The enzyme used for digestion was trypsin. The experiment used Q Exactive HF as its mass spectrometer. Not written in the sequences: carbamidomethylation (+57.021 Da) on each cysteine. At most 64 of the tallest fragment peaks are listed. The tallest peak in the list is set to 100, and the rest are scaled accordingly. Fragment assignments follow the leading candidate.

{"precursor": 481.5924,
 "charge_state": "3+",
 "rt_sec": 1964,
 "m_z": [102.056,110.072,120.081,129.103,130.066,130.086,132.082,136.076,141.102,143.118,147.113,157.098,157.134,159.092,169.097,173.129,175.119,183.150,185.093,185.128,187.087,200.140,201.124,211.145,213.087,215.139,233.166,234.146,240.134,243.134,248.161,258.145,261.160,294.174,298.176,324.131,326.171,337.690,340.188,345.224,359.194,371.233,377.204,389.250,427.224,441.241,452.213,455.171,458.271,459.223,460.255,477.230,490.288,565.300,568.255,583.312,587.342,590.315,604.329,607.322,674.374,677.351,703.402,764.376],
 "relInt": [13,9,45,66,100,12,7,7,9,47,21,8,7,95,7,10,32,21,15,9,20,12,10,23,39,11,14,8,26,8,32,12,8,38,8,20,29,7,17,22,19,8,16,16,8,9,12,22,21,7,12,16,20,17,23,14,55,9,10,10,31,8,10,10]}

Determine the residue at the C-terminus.
The residue is lysine (K).

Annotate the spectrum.
102.056 -> a1, 129.103 -> y1-H2O, 130.086 -> y1-NH3, 147.113 -> y1, 159.092 -> imm W, 169.097 -> b3-H2O++, 240.134 -> b2-H2O, 248.161 -> y2, 258.145 -> b2, 294.174 -> y5++, 298.176 -> internal SPL, 326.171 -> internal PDL, 337.690 -> y6++, 340.188 -> internal PLE, 359.194 -> y3-H2O, 377.204 -> y3, 452.213 -> b4-H2O, 490.288 -> y4, 565.300 -> b5-H2O, 583.312 -> b5, 587.342 -> y5, 674.374 -> y6

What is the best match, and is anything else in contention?
EKPDLWSPLETK
Probability: 0.99

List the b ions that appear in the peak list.
b2 and b5.

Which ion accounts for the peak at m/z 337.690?
Identity of m/z 337.690: y6++ - the last 6 residues (SPLETK), charge 2+.

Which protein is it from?
Chemosensory protein (Q3LB90, Locusta migratoria), residues 92 to 103 (shared; other genes: 1).